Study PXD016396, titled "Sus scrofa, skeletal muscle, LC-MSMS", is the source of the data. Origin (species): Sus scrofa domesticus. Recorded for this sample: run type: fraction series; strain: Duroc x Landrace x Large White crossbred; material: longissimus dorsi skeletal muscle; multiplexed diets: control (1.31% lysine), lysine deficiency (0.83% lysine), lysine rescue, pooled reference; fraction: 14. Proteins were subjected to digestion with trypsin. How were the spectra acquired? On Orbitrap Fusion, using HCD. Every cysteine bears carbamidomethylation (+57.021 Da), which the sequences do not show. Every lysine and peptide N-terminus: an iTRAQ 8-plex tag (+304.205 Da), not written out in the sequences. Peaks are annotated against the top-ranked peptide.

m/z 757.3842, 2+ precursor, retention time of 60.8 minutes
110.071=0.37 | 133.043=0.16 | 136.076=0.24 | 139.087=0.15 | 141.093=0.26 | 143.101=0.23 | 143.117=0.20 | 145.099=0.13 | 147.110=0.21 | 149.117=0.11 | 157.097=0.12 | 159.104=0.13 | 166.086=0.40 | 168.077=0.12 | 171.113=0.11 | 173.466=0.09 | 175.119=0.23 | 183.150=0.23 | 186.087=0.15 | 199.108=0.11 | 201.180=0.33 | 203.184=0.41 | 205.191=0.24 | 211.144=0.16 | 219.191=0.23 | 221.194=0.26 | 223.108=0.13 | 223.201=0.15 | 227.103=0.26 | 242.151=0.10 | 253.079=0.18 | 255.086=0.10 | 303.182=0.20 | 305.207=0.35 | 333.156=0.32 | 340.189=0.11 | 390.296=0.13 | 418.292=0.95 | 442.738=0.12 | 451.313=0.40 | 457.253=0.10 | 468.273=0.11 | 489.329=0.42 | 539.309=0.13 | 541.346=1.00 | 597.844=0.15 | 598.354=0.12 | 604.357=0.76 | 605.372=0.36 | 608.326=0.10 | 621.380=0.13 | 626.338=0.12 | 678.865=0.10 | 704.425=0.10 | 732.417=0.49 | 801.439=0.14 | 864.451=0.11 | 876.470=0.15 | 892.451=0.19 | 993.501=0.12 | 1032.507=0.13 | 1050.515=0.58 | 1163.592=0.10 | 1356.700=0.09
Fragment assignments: 166.086 -> y1 +F | 223.108 -> y2 +G | 418.292 -> b1 +L | 489.329 -> b2 +A | 604.357 -> b3 +D | 732.417 -> b4 +Q | 892.451 -> b5 +C | 993.501 -> b6 +T | 1050.515 -> b7 +G | 1163.592 -> b8 +L | 333.156 -> y3-H2O | 1032.507 -> b7-H2O | 390.296 -> a1 | 704.425 -> a4 | 864.451 -> a5 | 133.043 -> imm(C(cam))
Best match: LADQCTGLQGF
Estimated confidence: confident, 99%
Chemical formula: C58[13C]7H104N17[15N]O21S
Mass error: -0.7 ppm
Share of listed intensity explained: 35%
Bonds covered: 10 of 10
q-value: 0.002
Precursor neutral mass: 1512.754 Da
Cleavage: one end was not made by the enzyme